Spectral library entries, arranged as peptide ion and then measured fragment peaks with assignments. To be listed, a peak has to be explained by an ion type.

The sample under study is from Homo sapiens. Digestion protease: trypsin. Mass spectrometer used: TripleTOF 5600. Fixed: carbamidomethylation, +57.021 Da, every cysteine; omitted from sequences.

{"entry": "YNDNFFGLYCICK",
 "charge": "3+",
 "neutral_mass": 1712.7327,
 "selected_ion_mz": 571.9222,
 "moz": [86.095,136.073,307.144,420.230,490.157,507.186,580.269,637.218,654.250,743.314,913.436,954.409],
 "abundance": [567,981,999,430,193,248,867,198,703,483,718,287],
 "annotation": ["imm. L/I","imm. Y","y2","y3","b4-NH3","b4","y4","b5-NH3","b5","y5","y7","b8-NH3"]}
How sure: 0.99